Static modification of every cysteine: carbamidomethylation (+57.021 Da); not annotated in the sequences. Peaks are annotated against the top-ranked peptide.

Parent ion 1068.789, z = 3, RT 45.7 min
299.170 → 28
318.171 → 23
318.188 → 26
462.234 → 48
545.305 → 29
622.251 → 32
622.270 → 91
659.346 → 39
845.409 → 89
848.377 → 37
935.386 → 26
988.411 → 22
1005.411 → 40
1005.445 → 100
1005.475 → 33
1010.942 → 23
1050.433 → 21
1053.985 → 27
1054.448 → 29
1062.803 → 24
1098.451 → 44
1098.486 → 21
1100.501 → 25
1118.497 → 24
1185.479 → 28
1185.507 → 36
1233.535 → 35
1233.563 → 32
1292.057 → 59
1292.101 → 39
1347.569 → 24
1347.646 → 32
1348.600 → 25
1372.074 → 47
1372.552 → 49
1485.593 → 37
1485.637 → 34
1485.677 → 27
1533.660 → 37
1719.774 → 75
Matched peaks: 299.17 b3, 462.23 b4, 545.31 y5, 622.27 b5, 659.35 y6, 845.41 y8, 848.38 b7, 935.39 b8, 988.41 y9-NH3, 1005.45 y9, 1062.80 prec-H2O+++, 1098.45 b9, 1100.50 y10-H2O, 1185.48 b10, 1233.56 y11, 1292.06 y22++, 1347.57 y12, 1372.07 y23++, 1485.59 b13, 1533.66 y13, 1719.77 y14
Likeliest peptide: GQLYCPESYSGGWWWNDICGENNLNGK
Confidence: firm
PTMs: only the fixed ones; Elemental formula: C141H194N38O45S2; Calculated mass: 3203.3502 Da; Taxon: Mus musculus; Neutral mass: 3203.345 Da

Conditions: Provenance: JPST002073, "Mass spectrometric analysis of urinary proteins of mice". Derived from Mus musculus. Mouse urinary proteins analysed by semiquantitative LC-MS/MS on a TripleTOF 5600. Digestion enzyme: trypsin. Acquisition was done on TripleTOF 5600.